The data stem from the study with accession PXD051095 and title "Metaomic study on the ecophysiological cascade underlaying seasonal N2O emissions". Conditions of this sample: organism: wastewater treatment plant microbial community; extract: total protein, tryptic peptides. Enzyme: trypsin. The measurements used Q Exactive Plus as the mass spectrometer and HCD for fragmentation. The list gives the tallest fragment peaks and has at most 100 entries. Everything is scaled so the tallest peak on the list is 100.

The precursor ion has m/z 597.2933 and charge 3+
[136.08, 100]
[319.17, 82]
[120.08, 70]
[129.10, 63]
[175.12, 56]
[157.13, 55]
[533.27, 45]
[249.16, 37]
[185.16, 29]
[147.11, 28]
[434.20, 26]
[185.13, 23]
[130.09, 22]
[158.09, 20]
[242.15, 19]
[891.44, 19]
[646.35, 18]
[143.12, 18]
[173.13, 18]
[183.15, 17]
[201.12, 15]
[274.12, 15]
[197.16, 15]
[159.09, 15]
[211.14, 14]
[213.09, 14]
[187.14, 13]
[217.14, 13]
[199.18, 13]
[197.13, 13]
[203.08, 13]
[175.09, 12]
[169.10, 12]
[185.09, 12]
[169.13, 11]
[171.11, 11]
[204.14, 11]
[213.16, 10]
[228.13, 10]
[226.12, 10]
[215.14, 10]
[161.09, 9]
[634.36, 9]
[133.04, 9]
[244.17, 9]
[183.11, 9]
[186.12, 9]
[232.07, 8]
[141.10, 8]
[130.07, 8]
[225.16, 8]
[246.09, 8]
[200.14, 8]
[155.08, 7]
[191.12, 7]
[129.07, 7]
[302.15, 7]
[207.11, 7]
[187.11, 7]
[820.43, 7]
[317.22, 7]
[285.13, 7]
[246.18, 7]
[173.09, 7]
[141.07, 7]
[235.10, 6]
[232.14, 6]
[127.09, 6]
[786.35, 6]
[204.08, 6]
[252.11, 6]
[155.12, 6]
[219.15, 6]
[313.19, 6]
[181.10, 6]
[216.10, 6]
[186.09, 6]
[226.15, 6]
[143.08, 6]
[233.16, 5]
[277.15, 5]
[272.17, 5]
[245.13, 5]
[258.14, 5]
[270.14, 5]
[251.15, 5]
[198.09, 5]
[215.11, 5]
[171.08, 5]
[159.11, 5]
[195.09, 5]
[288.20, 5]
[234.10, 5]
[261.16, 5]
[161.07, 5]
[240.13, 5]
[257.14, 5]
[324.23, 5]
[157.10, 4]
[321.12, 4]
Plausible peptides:
* YIGGHGNSIGGMIVDSGR - 0.99
PTMs: none
Chemical formula: C75H120N24O25S
Monoisotopic mass: 1788.8577 Da
Error: +0.2 ppm
Explained intensity: 33%
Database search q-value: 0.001
Neutral mass: 1788.858 Da
Residues the ladder does not order: Y1-I2, G3-S8, G10-M12
Peak annotations:
Imm-Y: 136.08
y3: 319.17
y1: 175.12
y5: 533.27
a2: 249.16
y4: 434.20
y1-17: 158.09
y9: 891.44
y6: 646.35
int(IGG): 228.13
int(GGM): 246.09
y3-17: 302.15
y2: 232.14
b8: 786.35
int(GGH): 252.11
b2: 277.15
int(SIG): 258.14
y2-17: 215.11
int(SIG-18): 240.13